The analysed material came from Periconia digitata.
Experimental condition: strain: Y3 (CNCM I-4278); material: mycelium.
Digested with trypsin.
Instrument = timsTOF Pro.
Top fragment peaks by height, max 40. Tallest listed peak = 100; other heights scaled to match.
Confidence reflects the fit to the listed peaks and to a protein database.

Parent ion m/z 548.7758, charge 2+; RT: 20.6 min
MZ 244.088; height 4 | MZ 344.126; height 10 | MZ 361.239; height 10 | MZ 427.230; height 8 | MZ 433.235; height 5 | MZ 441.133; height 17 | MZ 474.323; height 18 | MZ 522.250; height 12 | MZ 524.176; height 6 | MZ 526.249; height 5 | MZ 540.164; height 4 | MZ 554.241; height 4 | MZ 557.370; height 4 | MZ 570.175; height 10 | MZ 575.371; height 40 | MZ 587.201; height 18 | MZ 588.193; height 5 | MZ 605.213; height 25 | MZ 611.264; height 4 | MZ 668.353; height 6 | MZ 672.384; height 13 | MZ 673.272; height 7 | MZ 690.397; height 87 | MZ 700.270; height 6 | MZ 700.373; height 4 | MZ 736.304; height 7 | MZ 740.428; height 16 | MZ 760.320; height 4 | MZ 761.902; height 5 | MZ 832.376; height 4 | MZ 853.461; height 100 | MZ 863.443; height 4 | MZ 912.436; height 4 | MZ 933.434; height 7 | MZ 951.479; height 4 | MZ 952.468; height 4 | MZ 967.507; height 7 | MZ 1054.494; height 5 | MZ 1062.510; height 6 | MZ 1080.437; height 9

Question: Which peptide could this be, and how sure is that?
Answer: ENYDTLITK
ID confidence: very strong
Other contenders: none in contention

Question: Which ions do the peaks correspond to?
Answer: 244.088 -> b2; 361.239 -> y3; 427.230 -> y7^2+; 474.323 -> y4; 557.370 -> y5-18; 575.371 -> y5; 605.213 -> b5-18; 672.384 -> y6-18; 690.397 -> y6; 736.304 -> b6; 832.376 -> b7-17; 853.461 -> y7; 967.507 -> y8

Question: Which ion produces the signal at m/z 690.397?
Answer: m/z 690.397 is identified as y6, representing the last 6 residues (DTLITK), charge 1+.

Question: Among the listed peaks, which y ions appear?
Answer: y3, y4, y5, y6, y7 and y8.

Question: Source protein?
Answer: Vacuolar protein sorting-associated protein 35 (PDIGIT_LOCUS13232, A0A9W4URE9), residues 791 to 799.

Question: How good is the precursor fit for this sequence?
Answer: That is an error of -7.1 ppm, since the calculated m/z is 548.7797.